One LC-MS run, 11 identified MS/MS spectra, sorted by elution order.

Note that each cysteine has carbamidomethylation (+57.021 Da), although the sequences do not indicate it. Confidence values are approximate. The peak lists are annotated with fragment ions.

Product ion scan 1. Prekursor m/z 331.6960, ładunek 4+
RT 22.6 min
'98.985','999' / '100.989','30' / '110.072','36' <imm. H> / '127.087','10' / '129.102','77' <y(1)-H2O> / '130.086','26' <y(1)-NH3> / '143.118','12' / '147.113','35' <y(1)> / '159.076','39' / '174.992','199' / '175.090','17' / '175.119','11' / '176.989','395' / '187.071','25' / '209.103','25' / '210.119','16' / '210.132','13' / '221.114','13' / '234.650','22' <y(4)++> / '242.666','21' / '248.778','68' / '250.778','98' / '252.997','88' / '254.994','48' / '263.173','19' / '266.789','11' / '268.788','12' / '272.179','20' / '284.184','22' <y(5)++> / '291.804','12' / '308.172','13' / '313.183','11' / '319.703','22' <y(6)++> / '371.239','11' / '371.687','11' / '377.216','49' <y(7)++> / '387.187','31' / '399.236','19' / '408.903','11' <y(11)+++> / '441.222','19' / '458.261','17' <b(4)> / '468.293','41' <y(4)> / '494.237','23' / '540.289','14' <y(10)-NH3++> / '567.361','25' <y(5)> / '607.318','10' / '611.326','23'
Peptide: VKETIDAVHAIK
Certainty: 90%

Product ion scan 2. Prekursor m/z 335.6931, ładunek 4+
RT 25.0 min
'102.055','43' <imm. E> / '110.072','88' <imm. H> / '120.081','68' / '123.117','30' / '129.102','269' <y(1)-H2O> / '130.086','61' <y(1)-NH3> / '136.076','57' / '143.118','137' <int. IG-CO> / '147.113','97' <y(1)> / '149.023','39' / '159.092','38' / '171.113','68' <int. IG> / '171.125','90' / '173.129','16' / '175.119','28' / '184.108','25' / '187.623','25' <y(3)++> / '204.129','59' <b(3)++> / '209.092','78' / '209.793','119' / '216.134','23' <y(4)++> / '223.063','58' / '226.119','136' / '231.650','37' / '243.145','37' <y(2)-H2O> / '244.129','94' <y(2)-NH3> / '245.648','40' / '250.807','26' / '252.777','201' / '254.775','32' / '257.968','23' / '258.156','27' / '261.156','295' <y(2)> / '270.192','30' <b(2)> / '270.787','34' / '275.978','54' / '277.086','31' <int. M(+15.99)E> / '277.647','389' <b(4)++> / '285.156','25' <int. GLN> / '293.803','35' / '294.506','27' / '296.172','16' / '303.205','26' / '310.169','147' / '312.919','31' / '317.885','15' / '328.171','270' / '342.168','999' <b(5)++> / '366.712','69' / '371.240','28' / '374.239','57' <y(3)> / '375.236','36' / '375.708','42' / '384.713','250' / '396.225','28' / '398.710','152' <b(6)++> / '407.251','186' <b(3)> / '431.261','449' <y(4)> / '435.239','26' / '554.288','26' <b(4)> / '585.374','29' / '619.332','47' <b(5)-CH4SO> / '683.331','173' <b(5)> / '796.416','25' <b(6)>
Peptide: RLHM(+15.99)ELIGLNK
Certainty: 99%
Protein match: 4-hydroxy-tetrahydrodipicolinate synthase (dapA, Q0KCC6)

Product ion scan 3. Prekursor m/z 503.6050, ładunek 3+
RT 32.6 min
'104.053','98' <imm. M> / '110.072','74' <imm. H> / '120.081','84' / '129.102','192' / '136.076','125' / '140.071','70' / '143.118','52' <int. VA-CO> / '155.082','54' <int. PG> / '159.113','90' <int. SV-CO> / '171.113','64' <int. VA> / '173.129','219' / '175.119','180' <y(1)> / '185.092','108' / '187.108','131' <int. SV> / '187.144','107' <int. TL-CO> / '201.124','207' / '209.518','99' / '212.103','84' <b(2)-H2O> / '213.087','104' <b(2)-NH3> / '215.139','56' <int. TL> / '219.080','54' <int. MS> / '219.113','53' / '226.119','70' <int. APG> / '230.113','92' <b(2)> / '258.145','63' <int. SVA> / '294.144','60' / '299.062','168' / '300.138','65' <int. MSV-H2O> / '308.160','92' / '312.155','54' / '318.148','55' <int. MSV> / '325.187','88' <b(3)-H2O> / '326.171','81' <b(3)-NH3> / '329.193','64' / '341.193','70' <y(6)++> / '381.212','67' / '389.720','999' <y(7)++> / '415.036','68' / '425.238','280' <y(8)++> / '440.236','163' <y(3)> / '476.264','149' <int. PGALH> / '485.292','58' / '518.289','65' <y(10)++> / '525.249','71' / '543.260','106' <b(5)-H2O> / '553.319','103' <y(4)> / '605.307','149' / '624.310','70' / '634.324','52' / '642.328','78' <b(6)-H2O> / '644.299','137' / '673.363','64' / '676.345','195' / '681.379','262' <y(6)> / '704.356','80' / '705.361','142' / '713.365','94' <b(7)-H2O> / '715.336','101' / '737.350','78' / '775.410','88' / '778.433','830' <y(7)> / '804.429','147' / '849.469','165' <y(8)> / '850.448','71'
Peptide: QTLMSVAPGALHQR
Certainty: 99%

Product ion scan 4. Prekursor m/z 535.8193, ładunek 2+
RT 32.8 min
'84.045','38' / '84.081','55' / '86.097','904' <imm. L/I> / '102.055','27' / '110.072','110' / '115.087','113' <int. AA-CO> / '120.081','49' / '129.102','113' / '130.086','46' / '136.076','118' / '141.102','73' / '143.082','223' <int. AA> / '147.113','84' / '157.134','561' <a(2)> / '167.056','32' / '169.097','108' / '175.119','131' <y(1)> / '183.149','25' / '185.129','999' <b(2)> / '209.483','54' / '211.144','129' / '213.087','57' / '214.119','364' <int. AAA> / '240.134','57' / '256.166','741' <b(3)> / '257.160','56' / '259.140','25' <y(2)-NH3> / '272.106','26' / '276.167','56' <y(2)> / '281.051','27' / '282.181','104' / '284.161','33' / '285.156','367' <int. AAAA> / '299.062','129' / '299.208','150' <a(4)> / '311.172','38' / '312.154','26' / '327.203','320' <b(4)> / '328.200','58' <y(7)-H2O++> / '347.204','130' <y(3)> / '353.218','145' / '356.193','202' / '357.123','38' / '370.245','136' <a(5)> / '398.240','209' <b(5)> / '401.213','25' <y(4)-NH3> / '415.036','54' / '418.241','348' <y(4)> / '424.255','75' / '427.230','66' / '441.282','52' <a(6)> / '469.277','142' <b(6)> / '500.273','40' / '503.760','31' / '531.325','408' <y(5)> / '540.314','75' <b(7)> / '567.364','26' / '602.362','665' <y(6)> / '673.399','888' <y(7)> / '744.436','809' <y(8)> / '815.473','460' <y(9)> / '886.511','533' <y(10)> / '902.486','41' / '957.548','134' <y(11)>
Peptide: LAAAAAAIAATR
Certainty: 99%
Protein match: Carbohydrate kinase (frcK, Q0K134)

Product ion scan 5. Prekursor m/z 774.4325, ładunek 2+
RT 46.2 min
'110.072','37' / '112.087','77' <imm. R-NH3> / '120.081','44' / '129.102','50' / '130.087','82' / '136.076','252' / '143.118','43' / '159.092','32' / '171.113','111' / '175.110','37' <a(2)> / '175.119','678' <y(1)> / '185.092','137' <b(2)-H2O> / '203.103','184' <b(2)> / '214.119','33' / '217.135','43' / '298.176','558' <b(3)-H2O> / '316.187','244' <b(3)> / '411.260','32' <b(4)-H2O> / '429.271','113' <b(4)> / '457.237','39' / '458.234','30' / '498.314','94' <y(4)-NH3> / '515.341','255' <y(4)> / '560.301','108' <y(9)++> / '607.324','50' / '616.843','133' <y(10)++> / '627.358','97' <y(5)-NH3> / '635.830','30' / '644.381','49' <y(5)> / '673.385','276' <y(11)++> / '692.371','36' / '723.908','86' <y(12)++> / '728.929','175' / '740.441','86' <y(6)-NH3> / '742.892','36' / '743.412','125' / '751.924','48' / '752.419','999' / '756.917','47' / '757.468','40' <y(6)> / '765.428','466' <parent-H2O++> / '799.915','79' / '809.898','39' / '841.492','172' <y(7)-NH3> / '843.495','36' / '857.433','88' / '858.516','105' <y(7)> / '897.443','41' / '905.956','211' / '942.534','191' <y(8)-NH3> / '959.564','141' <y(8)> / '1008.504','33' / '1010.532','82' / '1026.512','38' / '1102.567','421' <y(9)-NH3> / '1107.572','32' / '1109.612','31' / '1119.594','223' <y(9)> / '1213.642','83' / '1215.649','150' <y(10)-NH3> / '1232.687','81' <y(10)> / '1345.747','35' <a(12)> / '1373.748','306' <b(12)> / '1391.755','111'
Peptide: TTLLCTTIEALRR
Certainty: 99%
Protein match: Hydrogenase maturation factor HypB (hypB, P31902)

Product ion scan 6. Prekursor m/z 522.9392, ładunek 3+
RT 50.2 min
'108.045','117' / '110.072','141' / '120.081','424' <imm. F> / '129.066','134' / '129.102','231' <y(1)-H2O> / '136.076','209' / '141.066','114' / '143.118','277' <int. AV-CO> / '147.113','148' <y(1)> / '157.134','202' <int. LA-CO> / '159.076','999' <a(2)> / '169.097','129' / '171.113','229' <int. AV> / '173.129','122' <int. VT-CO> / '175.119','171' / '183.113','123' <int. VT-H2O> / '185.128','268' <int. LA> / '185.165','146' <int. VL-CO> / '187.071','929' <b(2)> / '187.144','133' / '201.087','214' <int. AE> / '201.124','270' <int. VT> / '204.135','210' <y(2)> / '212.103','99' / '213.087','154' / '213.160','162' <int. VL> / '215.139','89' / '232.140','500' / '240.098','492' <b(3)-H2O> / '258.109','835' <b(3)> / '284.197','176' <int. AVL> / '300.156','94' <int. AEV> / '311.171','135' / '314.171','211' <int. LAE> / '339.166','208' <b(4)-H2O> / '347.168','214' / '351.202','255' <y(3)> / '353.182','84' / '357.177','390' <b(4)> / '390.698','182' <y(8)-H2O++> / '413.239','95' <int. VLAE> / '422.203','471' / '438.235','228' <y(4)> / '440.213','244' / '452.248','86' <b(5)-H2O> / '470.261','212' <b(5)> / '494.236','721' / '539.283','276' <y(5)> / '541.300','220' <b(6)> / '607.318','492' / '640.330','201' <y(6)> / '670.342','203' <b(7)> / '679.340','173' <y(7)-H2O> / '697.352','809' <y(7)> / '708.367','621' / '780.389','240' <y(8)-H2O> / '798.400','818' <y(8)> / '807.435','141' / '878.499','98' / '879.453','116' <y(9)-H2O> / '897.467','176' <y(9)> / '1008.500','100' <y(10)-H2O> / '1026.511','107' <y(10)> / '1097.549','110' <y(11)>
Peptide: DAAVLAEVTGTTSFGK
Certainty: 99%
Protein match: DNA-directed RNA polymerase subunit beta' (rpoC, Q0K607)

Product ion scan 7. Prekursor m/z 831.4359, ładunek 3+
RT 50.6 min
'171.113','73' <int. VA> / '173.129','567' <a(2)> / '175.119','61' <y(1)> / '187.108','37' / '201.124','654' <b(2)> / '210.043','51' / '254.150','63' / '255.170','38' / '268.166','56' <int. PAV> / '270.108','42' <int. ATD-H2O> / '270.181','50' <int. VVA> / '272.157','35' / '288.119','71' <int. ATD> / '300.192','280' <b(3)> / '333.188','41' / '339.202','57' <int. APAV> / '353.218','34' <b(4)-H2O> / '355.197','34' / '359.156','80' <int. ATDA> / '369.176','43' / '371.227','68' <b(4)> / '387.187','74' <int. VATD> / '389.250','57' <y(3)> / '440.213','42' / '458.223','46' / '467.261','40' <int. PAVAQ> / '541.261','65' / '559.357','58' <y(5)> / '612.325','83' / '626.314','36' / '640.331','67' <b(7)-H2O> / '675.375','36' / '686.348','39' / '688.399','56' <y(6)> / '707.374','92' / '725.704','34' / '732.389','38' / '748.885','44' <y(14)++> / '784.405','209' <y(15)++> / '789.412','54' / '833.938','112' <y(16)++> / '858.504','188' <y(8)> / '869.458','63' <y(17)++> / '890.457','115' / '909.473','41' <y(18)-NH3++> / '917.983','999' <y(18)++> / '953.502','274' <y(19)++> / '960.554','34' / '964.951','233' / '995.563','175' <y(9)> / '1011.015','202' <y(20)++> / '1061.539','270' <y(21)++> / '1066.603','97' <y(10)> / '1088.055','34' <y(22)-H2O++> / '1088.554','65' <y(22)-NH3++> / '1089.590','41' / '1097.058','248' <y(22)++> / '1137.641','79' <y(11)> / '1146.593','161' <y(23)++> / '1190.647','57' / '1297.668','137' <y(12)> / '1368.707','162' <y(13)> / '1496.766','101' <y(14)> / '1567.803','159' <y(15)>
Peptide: TVVATDAPAVAQACAAHGIEAVLTR
Certainty: 99%
Protein match: 3-deoxy-manno-octulosonate cytidylyltransferase (kdsB, Q0KE19)

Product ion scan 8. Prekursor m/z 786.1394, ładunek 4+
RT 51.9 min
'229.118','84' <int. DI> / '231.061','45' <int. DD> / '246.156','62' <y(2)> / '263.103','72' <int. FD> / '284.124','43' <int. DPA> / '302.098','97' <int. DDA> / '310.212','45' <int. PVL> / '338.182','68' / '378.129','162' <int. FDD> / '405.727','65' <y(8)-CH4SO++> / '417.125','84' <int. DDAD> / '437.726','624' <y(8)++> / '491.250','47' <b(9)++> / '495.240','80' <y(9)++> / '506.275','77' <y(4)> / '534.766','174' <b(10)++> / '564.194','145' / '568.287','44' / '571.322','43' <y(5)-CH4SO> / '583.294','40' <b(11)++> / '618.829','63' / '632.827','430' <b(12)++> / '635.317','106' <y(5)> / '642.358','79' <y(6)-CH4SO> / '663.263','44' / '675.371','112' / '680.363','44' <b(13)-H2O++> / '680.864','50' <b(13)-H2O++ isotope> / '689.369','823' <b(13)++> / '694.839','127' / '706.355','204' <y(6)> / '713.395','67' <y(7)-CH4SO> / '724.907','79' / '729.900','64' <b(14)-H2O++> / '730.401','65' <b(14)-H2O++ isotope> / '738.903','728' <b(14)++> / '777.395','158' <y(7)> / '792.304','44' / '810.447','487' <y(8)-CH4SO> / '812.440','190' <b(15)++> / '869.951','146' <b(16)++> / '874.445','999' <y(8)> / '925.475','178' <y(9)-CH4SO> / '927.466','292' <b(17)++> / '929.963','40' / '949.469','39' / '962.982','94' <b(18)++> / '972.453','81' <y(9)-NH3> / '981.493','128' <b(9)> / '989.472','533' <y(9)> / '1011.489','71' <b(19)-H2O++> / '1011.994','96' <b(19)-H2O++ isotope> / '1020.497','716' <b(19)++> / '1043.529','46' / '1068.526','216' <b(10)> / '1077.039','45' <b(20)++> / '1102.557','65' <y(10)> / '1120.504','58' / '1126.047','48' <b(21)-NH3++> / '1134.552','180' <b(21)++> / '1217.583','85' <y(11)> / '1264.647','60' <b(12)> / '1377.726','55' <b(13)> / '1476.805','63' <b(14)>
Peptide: RVTMELGGHSPVLVFDDADIDPAAEM(+15.99)LAR
Certainty: 99%
Protein match: NAD-dependent succinate-semialdehyde dehydrogenase (gabD4, Q0JZI5)

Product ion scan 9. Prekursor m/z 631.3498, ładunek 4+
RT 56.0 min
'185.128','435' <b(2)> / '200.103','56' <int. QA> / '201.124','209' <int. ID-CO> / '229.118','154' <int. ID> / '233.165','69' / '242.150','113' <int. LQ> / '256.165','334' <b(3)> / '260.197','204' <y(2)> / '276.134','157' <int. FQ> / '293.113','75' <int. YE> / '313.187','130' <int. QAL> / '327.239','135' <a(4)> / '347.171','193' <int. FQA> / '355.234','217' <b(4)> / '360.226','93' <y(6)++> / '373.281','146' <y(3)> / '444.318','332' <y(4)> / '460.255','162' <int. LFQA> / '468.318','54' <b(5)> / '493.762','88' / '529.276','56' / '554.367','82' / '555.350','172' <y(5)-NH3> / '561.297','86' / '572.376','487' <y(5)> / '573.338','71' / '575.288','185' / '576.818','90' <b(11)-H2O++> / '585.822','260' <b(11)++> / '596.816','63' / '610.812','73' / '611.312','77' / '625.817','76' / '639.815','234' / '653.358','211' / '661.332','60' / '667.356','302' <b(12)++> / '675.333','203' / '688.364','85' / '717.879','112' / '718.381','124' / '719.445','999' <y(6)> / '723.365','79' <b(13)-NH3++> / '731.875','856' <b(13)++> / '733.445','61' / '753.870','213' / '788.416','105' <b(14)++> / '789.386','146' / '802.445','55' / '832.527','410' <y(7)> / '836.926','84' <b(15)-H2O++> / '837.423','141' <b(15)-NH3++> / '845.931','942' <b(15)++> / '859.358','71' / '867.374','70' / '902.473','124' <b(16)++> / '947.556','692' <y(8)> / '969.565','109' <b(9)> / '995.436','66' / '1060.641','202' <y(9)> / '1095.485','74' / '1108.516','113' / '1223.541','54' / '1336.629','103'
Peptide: IAAVLQHVHSNYEIDLFQALIK
Certainty: 99%
Protein match: Alanine--tRNA ligase (alaS, Q0K823)

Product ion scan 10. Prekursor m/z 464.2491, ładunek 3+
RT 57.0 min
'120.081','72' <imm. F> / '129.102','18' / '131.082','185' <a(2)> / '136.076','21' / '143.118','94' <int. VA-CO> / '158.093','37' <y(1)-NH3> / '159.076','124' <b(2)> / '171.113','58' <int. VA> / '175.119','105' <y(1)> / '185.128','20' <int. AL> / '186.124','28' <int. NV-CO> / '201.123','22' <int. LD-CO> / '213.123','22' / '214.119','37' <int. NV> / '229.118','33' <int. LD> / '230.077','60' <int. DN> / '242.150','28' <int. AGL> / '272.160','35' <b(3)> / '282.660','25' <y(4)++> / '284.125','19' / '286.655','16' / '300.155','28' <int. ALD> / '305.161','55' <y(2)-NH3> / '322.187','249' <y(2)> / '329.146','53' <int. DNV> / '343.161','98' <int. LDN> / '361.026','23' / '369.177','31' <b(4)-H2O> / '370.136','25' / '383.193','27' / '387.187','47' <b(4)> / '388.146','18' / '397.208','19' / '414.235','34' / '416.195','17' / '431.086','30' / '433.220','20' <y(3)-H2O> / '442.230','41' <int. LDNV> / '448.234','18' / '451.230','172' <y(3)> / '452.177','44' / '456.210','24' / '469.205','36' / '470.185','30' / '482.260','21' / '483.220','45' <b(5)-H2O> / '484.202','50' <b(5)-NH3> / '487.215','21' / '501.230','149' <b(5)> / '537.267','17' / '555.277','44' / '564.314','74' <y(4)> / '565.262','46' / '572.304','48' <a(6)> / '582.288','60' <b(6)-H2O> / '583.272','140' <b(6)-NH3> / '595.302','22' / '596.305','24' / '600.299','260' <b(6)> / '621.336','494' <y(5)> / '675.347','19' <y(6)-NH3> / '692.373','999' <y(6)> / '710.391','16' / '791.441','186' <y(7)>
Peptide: SALDNVVAGLEFR
Certainty: 99%
Protein match: ABC transporter ATP-binding protein (H16_A2382, Q0K944)

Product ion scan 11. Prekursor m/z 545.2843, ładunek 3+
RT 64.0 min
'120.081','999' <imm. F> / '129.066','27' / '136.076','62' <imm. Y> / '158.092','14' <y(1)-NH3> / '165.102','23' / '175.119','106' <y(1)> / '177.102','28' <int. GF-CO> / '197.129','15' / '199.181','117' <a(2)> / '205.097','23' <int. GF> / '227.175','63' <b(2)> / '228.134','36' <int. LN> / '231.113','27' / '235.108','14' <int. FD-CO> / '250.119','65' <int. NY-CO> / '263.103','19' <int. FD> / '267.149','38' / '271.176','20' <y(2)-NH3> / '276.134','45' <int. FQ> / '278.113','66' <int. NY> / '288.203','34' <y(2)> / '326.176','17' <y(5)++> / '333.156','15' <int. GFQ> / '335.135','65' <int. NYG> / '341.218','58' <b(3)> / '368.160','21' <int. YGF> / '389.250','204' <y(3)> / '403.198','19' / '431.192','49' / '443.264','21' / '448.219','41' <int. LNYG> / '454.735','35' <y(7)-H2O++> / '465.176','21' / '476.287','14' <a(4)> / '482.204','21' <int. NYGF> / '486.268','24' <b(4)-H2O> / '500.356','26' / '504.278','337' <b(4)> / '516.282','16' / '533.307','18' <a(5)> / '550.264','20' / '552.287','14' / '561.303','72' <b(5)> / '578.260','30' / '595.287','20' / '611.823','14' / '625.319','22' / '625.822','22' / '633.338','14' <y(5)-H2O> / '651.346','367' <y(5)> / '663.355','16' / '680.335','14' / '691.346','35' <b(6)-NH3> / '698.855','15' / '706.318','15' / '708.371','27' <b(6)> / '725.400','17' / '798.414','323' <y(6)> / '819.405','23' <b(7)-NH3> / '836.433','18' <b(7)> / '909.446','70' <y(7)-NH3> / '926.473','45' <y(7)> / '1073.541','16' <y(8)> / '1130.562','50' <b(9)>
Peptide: ILNYGFQFFDTLR
Certainty: 99%
Protein match: serine-type D-Ala-D-Ala carboxypeptidase (dac, Q0KEW8)

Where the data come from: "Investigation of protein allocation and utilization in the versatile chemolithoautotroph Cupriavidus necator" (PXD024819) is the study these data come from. Species: Cupriavidus necator H16. Conditions of this sample: strain: H16 (DSM 428); genome: GCA_000009285.2; material: whole cells; setting: chemostat steady state; medium: minimal medium, ammonium limitation (fructose carbon source); dilution rate: 0.20 per hour. Protease for the digest: trypsin. Precursors were fragmented using HCD; instrument: Q Exactive HF.